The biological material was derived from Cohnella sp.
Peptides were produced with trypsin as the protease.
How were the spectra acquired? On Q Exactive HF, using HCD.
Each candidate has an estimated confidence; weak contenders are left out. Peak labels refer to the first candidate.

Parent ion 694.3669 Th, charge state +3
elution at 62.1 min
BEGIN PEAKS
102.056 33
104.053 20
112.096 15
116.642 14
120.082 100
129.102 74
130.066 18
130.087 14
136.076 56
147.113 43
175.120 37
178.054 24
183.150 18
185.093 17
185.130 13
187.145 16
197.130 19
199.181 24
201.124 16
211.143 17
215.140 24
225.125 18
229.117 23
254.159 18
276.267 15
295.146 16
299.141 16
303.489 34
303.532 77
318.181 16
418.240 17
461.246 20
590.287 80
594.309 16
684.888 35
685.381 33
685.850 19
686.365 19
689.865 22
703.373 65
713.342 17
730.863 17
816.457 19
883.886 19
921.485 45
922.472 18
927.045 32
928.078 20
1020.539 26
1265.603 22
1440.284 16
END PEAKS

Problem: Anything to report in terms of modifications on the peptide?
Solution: No, none to report.

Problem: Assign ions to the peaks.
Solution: [(102.06, "immonium E"), (104.05, "immonium M"), (175.12, "y1"), (254.16, "b2"), (418.24, "y4"), (461.25, "b8^2"), (590.29, "y6"), (594.31, "b5"), (685.85, "y13-H2O^2"), (689.87, "b12^2"), (703.37, "y7"), (816.46, "y8"), (921.49, "b8"), (1020.54, "b9")]

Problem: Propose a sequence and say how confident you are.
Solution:
1. RPEPNVVEVMNIIGDVSGR (0.99)

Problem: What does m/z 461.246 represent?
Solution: The peak at m/z 461.246 is b8^2: the first 8 residues (RPEPNVVE), charge 2+.

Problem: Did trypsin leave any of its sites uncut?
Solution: Zero missed sites.

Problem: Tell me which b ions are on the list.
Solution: b2, b5, b8, b9 and b12.

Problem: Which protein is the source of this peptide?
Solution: Ribose-phosphate pyrophosphokinase (prs, A0ABT6TRF6, Cohnella hashimotonis), residues 198 to 216.